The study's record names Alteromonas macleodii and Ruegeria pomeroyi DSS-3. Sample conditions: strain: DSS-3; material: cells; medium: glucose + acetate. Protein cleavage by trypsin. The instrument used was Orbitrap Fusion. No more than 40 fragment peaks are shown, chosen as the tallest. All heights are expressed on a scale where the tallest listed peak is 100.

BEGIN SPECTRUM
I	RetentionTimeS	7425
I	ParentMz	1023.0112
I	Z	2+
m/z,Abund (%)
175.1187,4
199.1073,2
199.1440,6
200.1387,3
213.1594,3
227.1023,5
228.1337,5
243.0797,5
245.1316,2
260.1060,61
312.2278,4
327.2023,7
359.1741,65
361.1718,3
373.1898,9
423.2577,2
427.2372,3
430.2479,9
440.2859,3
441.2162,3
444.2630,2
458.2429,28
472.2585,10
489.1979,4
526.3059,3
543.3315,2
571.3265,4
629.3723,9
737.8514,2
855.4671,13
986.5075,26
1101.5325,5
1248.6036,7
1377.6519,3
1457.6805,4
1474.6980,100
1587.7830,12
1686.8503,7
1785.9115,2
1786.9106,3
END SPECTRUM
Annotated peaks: y1 +R = 175.1187; y6 = 629.3723; y8 +PE = 855.4671; y9 +M = 986.5075; y10 +D = 1101.5325; y11 +F = 1248.6036; y12 +E = 1377.6519; y13 +P = 1474.6980; y13 2+ = 737.8514; y14 +I = 1587.7830; y15 +V = 1686.8503; y16 +V = 1785.9115; b2 +MQ = 260.1060; b3 +V = 359.1741; b4 +V = 458.2429; b5 +I = 571.3265; y13-NH3 = 1457.6805; b2-NH3 = 243.0797; b4-NH3 = 441.2162; a4 = 430.2479; a5 = 543.3315; int PE-CO = 199.1073; int VV = 199.1440; int QV-CO = 200.1387; int VI = 213.1594; int PE = 227.1023; int QV = 228.1337; int VVI = 312.2278; int QVV = 327.2023; int QVVI = 440.2859; int PEFD = 489.1979; y16 13C = 1786.9106
Assignment: MQVVIPEFDMPEGGLNIR
How sure: 0.99
Not ruled out: n/a
Theoretical neutral mass: 2044.0122 Da; Bonds covered: 11 of 17; Source protein: Pyruvate ferredoxin/flavodoxin oxidoreductase family protein (SPO1873, Q5LS95); Residues: 219-236; Neutral mass: 2044.008 Da; Order not fixed by the main ion series: M1-Q2, P11-E12, G13-I17